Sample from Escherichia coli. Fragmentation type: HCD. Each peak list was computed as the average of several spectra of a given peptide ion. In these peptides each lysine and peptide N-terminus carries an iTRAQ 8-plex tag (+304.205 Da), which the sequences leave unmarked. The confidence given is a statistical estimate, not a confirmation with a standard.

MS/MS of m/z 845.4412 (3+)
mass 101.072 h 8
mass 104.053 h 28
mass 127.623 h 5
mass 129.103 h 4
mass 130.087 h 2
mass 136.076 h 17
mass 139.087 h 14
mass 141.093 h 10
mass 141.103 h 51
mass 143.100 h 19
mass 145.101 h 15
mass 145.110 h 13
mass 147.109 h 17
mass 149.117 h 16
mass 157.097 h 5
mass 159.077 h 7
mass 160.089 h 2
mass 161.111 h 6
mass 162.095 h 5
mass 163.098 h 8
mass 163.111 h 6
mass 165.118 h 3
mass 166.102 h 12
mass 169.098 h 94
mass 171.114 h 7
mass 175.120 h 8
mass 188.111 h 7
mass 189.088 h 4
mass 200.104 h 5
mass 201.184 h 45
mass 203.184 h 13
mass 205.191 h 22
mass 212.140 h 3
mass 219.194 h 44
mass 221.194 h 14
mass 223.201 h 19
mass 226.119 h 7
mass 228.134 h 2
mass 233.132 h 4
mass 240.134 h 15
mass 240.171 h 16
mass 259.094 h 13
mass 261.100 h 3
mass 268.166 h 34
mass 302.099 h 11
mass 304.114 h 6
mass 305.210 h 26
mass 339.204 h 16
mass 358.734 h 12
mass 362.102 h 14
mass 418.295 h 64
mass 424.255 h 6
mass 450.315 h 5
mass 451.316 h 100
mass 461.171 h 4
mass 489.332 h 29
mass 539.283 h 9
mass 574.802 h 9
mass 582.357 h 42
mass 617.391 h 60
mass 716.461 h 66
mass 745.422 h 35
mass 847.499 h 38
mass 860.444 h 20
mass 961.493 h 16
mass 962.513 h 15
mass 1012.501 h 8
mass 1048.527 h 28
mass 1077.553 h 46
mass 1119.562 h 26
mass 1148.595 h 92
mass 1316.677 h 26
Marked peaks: immonium Q (101.072), immonium M (104.053), immonium Y (136.076), int(AP-CO) (141.103), int(AS) (159.077), int(AP) (169.098), int(AV) (171.114), int(ST) (189.088), int(AQ) (200.104), int(QV) (228.134), int(APA) (240.134), int(PAV) (268.166), int(N(deam)DA) (302.099), int(STD) (304.114), tag ion (305.210), int(APAV) (339.204), int(MN(deam)D) (362.102), b1 (418.295), y1 (451.316), int(VMN(deam)D) (461.171), b2 (489.332), y2 (582.357), b3 (617.391), b4 (716.461), y3 (745.422), b5 (847.499), y4 (860.444), y5 (961.493), y6 (1048.527), b7 (1077.553), y7 (1119.562), b8 (1148.595), b10 (1316.677)
Top candidate: IAQVMN(deam)DAPAVASTDYMK
Assignment confidence: 0.99
Formula: C96[13C]14H180N26[15N]2O35S2
Protein match: Pyruvate dehydrogenase E1 component (aceE, P0AFG8)
Location: 789-806
Taxon: Escherichia coli